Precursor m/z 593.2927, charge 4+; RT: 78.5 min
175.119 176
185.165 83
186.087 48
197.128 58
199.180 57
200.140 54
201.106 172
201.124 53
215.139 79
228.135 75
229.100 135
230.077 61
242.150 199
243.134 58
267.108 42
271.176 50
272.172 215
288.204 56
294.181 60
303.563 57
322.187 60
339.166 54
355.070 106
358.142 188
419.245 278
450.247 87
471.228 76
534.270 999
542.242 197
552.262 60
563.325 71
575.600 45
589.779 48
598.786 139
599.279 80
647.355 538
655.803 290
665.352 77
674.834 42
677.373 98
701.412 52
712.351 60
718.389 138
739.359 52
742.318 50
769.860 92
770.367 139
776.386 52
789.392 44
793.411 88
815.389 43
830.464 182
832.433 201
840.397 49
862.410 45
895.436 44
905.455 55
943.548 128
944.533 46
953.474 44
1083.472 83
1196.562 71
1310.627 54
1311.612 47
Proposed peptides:
1) PMEISGTHTEINLDNAIDMIR 99%
Molecular formula: C99H164N28O35S2
Backbone bonds with an ion: 14 of 20
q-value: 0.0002
Protein: NAD(P) transhydrogenase, mitochondrial (NNT, P11024)
Location: 902-922
Protein's organism: Bos taurus
Annotated peaks:
m/z 175.119: y1
m/z 186.087: int. NA
m/z 200.140: int. IN-CO
m/z 201.106: a2
m/z 201.124: int. IS
m/z 215.139: int. EI-CO
m/z 228.135: int. IN
m/z 229.100: b2
m/z 230.077: int. DN
m/z 243.134: int. EI
m/z 271.176: y2-NH3
m/z 288.204: y2
m/z 358.142: b3
m/z 419.245: y3
m/z 471.228: b4
m/z 534.270: y4
m/z 542.242: b10^2
m/z 589.779: b11-H2O^2
m/z 598.786: b11^2
m/z 647.355: y5
m/z 655.803: b12^2
m/z 712.351: b13^2
m/z 718.389: y6
m/z 769.860: b14^2
m/z 770.367: b14^2 iso1
m/z 832.433: y7
m/z 862.410: b16^2
m/z 1083.472: b10
m/z 1196.562: b11

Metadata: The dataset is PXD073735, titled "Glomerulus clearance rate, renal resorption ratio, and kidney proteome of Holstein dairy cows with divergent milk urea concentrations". The origin of the sample is Bos taurus. Sample details: strain: German Holstein; material: kidney cortex and medulla; medium: total mixed ration, 15% crude protein. The peptides result from digestion with trypsin. Run on Q Exactive HF.